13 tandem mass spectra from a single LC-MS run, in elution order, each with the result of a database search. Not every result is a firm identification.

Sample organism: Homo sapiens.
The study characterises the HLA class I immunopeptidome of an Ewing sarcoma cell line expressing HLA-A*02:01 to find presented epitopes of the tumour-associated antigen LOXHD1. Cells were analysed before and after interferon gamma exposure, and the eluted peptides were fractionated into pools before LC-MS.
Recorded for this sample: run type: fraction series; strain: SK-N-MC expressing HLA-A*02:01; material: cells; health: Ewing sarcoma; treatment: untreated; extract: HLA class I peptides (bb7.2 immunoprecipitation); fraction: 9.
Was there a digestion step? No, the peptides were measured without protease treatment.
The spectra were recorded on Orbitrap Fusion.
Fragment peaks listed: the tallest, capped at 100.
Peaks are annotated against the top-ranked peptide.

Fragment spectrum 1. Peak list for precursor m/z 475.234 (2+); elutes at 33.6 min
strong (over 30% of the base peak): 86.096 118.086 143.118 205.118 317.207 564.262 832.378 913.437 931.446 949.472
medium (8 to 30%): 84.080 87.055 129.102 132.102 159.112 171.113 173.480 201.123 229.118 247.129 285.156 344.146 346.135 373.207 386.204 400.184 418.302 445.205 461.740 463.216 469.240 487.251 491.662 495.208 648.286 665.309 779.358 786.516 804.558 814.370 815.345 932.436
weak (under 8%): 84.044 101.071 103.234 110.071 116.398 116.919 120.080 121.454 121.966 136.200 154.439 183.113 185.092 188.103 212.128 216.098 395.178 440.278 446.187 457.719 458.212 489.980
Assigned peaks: y1 +V (118.086), y2 +S (205.118), y5 +GSN (463.216), y6 +T (564.262), y7 +T (665.309), y8 +N (779.358), b2 +GL (171.113), b3 +N (285.156), b4 +T (386.204), b5 +T (487.251), b9 (832.378), y5-H2O (445.205), y5-NH3 (446.187), y7-NH3 (648.286), b5-H2O (469.240), b9-H2O (814.370), a2 (143.118), internal NT-CO (188.103), internal NT (216.098), internal GSNS (346.135), imm L/I (86.096), imm N (87.055)
Peptide: GLNTTGSNSV
Assignment confidence: firm

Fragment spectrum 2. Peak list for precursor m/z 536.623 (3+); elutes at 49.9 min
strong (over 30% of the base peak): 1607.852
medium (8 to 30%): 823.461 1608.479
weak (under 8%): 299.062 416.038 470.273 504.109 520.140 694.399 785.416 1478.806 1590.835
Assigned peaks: b4 (470.273), b7 +LSD (785.416), parent (1607.852)
Peptide: RLAELSDYRRLSE
Assignment confidence: tentative

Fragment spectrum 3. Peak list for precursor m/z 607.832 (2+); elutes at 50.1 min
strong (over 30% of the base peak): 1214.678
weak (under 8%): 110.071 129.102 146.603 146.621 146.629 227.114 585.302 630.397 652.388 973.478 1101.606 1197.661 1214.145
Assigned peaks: y2 +HA (227.114), y8 (973.478), imm H (110.071)
Peptide: KLYELNNLHA
Assignment confidence: tentative

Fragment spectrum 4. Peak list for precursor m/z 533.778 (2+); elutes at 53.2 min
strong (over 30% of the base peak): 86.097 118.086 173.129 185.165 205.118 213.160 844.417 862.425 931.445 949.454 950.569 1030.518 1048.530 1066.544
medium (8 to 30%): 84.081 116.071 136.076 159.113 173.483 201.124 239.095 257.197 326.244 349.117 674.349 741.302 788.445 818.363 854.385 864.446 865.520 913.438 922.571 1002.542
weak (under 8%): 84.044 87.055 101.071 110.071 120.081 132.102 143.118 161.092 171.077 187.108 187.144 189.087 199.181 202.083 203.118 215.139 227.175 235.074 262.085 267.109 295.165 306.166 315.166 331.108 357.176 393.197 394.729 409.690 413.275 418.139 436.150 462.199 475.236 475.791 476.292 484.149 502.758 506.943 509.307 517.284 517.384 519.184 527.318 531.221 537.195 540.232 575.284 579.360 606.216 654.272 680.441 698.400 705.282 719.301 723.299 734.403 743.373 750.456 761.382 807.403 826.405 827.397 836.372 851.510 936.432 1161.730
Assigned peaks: y1 +V (118.086), y2 +S (205.118), y3 +T (306.166), y4 +S (393.197), y5 +M[Oxidation] (540.232), y6 +N (654.272), y7 +S (741.302), y8 +I (854.385), b2 +VL (213.160), b3 +I (326.244), b4 +S (413.275), b5 +N (527.318), b6 +M[Oxidation] (674.349), b7 +S (761.382), b8 +T (862.425), b9 +S (949.454), y2-H2O (187.108), y7-H2O (723.299), y8-H2O (836.372), b5-H2O (509.307), b7-H2O (743.373), b8-H2O (844.417), b9-H2O (931.445), a2 (185.165), parent (1066.544), internal ST-CO (161.092), internal ST-H2O (171.077), internal IS-CO (173.129), internal ST (189.087), internal LI-CO (199.181), internal IS (201.124), internal SN (202.083), internal LI (227.175), internal M[Oxidation]S (235.074), internal NM[Oxidation] (262.085), internal ISN (315.166), internal SNM[Oxidation]-H2O (331.108), internal SNM[Oxidation] (349.117), internal SNM[Oxidation]S (436.150), internal ISNM[Oxidation] (462.199), imm L/I (86.097), imm N (87.055)
Peptide: VLISNM[Oxidation]STSV
Assignment confidence: firm

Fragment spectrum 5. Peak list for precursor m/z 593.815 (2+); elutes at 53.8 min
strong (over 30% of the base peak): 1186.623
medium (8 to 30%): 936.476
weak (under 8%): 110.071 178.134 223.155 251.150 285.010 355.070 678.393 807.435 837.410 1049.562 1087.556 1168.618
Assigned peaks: y5 (678.393), y6 +E (807.435), y7 +E (936.476), y8 +L (1049.562), b2 +HL (251.150), a2 (223.155), parent (1186.623), imm H (110.071)
Peptide: HLEEYLRQV
Assignment confidence: firm

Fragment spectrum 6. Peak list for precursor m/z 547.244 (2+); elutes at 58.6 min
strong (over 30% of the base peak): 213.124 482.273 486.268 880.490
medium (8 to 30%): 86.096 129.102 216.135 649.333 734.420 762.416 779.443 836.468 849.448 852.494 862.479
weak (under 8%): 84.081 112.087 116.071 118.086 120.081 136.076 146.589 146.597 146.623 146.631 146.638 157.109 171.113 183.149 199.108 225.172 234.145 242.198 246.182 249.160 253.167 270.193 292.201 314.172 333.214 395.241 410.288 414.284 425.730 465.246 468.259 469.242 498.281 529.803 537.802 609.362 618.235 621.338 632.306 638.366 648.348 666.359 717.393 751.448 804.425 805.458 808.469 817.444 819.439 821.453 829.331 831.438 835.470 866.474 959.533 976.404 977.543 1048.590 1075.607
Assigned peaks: y1 +V (118.086), b5 (618.235), b7 +PN (829.331), b8 +F (976.404), imm F (120.081), imm Y (136.076)
Peptide: HMYADPNFV
Assignment confidence: fair
Probably co-isolated: RLTDYISKV, charge 2, m/z 547.82; its peaks: y2 (246.182), b2 (270.193), y3 (333.214), b4 (486.268), y5 (609.362), b5 (649.333), b6 (762.416), b7 (849.448), b8 (977.543)

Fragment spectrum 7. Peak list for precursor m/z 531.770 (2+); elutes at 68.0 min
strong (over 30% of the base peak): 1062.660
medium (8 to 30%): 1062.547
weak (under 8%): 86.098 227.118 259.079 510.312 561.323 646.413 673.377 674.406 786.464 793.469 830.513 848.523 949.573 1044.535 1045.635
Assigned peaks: y2 +HA (227.118), y5 +GLI (510.312), y6 +Y (673.377), y7 +L (786.464), b2-H2O (259.079), imm L/I (86.098)
Peptide: EM[Oxidation]LYGLIHA
Assignment confidence: good

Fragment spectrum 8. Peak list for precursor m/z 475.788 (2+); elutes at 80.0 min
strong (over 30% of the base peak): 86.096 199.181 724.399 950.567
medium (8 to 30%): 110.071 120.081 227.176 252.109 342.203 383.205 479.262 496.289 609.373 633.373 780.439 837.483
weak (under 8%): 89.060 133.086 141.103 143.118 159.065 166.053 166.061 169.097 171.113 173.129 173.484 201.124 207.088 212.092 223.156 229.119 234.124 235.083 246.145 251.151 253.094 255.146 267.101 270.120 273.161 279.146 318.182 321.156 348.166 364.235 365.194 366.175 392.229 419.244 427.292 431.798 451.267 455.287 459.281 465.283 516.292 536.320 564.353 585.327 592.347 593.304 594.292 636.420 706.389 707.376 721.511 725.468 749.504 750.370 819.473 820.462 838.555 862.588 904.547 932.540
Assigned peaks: y2 +NI (246.145), y3 +H (383.205), y4 +I (496.289), y5 +I (609.373), y6 +D (724.399), y7 +L (837.483), y7^2 (419.244), b2 +IL (227.176), b3 +D (342.203), b4 +I (455.287), b7 +IHN (819.473), y2-NH3 (229.119), y3-H2O (365.194), y3-NH3 (366.175), y4-NH3 (479.262), y5-NH3 (592.347), y6-H2O (706.389), y6-NH3 (707.376), y7-NH3 (820.462), a2 (199.181), a4 (427.292), parent (950.567), internal IH-CO (223.156), internal IH (251.151), internal HN (252.109), internal IIH (364.235), imm L/I (86.096), imm H (110.071)
Peptide: ILDIIHNI
Assignment confidence: firm

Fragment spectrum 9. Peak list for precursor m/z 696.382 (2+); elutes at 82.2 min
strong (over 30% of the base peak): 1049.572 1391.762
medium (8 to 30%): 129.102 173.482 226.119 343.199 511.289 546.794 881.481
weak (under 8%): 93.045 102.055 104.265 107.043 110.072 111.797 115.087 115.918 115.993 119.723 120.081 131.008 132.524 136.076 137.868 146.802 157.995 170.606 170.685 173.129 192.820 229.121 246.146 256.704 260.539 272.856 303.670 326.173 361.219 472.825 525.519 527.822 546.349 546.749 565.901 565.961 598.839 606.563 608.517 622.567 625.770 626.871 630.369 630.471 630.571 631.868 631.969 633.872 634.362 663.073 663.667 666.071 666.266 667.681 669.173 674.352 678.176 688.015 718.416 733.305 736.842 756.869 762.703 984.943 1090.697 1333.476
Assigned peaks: y2 +QV (246.146), y3 +P (343.199), y5 +PA (511.289), y6 +Y (674.352), b6 (718.416), b7 +Y (881.481), b9 +PA (1049.572), y2-NH3 (229.121), y3-NH3 (326.173), parent (1391.762), imm E (102.055), imm F (120.081), imm Y (136.076)
Peptide: KLEFSIYPAPQV
Assignment confidence: good

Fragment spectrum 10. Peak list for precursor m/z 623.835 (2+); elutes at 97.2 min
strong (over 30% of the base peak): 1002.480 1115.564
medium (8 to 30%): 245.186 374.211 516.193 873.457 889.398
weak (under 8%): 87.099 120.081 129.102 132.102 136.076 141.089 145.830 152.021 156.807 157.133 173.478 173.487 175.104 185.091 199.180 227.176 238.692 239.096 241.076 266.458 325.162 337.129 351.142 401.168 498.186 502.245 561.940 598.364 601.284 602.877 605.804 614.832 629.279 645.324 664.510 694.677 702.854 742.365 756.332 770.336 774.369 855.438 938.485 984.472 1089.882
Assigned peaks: y1 +L (132.102), y2 +L (245.186), y8 (873.457), b2 +LL (227.176), b3 +M[Oxidation] (374.211), b6 +PSS (645.324), b7 +E (774.369), b8 +D (889.398), b9 +L (1002.480), b10 +L (1115.564), y8-H2O (855.438), b9-CH4SO (938.485), b9-H2O (984.472), a2 (199.180), parent-H2O^2 (614.832), internal PS (185.091), internal PSSE (401.168), internal PSSED (516.193), internal PSSEDL (629.279)
Peptide: LLM[Oxidation]PSSEDLLL
Assignment confidence: firm

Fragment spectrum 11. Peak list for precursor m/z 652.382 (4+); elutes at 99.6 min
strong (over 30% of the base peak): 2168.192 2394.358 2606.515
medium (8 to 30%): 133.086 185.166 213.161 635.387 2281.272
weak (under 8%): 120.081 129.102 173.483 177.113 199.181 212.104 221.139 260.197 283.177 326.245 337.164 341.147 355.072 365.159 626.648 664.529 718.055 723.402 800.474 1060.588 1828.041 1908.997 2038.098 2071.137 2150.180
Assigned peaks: y2 +KL (260.197), y9 (1060.588), y14^2 (800.474), y16 +ID (1828.041), y18 +NE (2071.137), y19 +P (2168.192), y19^3 (723.402), y20 +L (2281.272), y21 +L (2394.358), b2 +IV (213.161), b3 +L (326.245), y19-H2O (2150.180), a2 (185.166), parent (2606.515), internal PN (212.104), internal PNE (341.147)
Peptide: IVLLPNEIDGLQKLEEKLTAEKL
Assignment confidence: good

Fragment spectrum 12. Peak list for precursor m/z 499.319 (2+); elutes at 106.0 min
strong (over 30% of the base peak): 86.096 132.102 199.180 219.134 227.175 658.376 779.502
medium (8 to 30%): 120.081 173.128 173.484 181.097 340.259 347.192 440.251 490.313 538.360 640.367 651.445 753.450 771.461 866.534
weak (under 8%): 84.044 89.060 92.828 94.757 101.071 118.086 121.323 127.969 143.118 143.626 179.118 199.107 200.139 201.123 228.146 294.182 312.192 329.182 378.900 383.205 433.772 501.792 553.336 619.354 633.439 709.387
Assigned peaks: y1 +I (132.102), y2 +S (219.134), y3 +Q (347.192), y6 +PTL (658.376), y7 +L (771.461), b2 +LL (227.175), b3 +L (340.259), b5 +PT (538.360), b6 +L (651.445), b7 +Q (779.502), b8 +S (866.534), y2-H2O (201.123), y3-H2O (329.182), y6-H2O (640.367), y7-H2O (753.450), b6-H2O (633.439), a2 (199.180), parent-H2O^2 (490.313), internal PT-H2O (181.097), internal PT (199.107), internal LPT-H2O (294.182), internal LPT (312.192), internal PTLQ (440.251), imm Q-NH3 (84.044), imm L/I (86.096), imm Q (101.071)
Peptide: LLLPTLQSI
Assignment confidence: firm

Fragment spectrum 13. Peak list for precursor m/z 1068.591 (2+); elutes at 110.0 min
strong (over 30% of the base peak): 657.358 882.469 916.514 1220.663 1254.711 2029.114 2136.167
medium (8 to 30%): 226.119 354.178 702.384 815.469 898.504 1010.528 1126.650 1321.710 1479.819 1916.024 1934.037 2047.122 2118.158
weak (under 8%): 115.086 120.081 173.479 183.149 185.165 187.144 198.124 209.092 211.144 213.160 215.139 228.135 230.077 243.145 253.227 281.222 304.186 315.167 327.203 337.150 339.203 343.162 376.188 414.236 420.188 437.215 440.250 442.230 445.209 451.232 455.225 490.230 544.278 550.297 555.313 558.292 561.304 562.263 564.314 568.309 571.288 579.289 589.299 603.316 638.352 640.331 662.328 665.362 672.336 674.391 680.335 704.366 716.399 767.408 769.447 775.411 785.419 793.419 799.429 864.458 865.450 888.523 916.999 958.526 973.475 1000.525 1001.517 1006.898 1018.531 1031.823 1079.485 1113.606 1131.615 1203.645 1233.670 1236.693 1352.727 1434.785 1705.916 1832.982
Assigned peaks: y3 +TLA (304.186), y6 +PQQ (657.358), y7 +Q (785.419), y8 +P (882.469), y9 +Q (1010.528), y11 +PL (1220.663), y12 +T (1321.710), y13 +L (1434.785), b2 +VL (213.160), b6 (589.299), b7 +L (702.384), b8 +L (815.469), b9 +T (916.514), b11 +PL (1126.650), b12 +Q (1254.711), b14 +PQ (1479.819), b17 +PQQ (1832.982), b18 +T (1934.037), b19 +L (2047.122), y4-H2O (414.236), y6-NH3 (640.331), y7-H2O (767.408), y8-H2O (864.458), y8-NH3 (865.450), y11-NH3 (1203.645), b6-H2O (571.288), b9-H2O (898.504), b12-H2O (1236.693), b18-H2O (1916.024), b19-H2O (2029.114), a2 (185.165), a6 (561.304), a7 (674.391), a9 (888.523), parent (2136.167), internal PL-CO (183.149), internal LT-CO (187.144), internal QP-CO (198.124), internal PL (211.144), internal LT (215.139), internal QP (226.119), internal GGL (228.135), internal DGG (230.077), internal PLQ (339.203), internal DGGL (343.162), internal QPQ (354.178), internal LFD (376.188), internal TPLQ (440.250), internal QPQP (451.232), internal PQQT (455.225), internal PLQPQ (564.314), internal PQQTL (568.309), internal PQPQQ (579.289), internal PQPQQT (680.335), imm F (120.081)
Peptide: VLFDGGLLTPLQPQPQQTLA
Assignment confidence: firm